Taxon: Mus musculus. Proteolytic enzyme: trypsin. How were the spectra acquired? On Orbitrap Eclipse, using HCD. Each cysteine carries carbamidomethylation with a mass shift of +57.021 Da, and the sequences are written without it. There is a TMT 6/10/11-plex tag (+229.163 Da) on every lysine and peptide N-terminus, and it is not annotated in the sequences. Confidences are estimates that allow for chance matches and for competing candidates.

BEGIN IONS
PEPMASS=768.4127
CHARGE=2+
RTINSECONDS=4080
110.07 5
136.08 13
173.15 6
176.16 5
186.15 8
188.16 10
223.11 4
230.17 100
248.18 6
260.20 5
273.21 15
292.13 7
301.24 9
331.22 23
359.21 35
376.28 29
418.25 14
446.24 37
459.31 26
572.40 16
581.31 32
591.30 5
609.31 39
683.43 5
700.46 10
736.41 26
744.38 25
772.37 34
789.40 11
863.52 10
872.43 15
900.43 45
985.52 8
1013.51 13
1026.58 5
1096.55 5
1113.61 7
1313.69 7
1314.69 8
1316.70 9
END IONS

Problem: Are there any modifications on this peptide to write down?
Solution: Yes. Modification entry: oxidation on M7.

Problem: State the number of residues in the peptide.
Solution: Length: 8 residues.

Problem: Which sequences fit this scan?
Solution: ESYYQLM[Oxidation]K
Confidence: 0.99

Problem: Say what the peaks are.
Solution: whole tag = 230.17 | b5 = 900.43 | b3 = 609.31 | b2 = 446.24 | b1 = 359.21 | b4 = 772.37 | a3 = 581.31 | y1 = 376.28 | y2-CH4SO = 459.31 | parent-CH4SO 2+ = 736.41 | a4 = 744.38 | a1 = 331.22 | y3-CH4SO = 572.40 | a5 = 872.43 | a2 = 418.25 | b6 = 1013.51 | immonium Y = 136.08 | y5-CH4SO = 863.52 | y4-CH4SO = 700.46 | a6 = 985.52 | int. YQ = 292.13 | y7-CH4SO = 1113.61 | b3-H2O = 591.30 | y6-CH4SO = 1026.58 | b7-CH4SO = 1096.55